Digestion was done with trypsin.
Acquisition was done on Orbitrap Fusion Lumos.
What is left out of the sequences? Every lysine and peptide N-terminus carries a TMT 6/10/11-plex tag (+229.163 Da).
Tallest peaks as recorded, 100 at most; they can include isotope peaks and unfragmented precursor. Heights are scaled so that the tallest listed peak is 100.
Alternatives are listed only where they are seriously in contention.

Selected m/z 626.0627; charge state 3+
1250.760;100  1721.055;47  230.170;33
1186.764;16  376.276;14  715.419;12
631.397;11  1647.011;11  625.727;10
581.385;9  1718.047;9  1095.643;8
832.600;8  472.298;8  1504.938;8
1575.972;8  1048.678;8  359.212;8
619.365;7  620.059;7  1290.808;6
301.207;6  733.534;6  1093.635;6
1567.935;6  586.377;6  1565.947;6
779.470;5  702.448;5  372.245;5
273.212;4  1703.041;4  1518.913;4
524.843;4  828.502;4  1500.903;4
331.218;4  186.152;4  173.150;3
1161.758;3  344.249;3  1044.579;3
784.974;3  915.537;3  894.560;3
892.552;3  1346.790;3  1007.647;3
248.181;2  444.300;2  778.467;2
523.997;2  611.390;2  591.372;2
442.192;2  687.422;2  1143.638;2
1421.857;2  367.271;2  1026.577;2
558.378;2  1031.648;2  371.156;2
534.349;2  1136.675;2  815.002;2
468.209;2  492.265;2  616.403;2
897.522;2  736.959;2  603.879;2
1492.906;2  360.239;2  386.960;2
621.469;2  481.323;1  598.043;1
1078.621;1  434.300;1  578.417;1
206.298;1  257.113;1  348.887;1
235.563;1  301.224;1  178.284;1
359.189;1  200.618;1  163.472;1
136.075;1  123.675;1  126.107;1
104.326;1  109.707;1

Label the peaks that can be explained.
y(1) = 376.276, y(2) = 733.534, y(2)^2 = 367.271, y(3) = 832.600, y(4)^2 = 481.323, y(5) = 1048.678, y(5)^2 = 524.843, y(6) = 1161.758, y(6)^2 = 581.385, y(7) = 1290.808, y(8)^2 = 702.448, y(9) = 1504.938, y(10) = 1575.972, b(1) = 301.207, b(2) = 372.245, b(4) = 586.377, b(5) = 715.419, b(6) = 828.502, b(7) = 915.537, b(8) = 1044.579, b(9) = 1143.638, b(10) = 1500.903, y(5)-NH3 = 1031.648, b(7)-H2O = 897.522, b(8)-H2O = 1026.577, a(1) = 273.212, a(2) = 344.249, a(4) = 558.378, a(5) = 687.422, precursor-H2O^3 = 620.059, cleaved tag = 230.170

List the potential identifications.
AATLELSEVKK
Estimated confidence: very high
Competing matches: -

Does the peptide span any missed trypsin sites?
Yes: after K10 (1 in all).

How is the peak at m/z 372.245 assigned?
The ion at m/z 372.245 is b(2), corresponding to the first 2 residues (AA), charge 1+.

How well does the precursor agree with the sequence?
Referenced to the computed m/z of 626.0623, the error is +0.7 ppm.

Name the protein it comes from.
Golgin A3 (GOLGA3, A0A8C0PBI3), residues 1201 to 1211.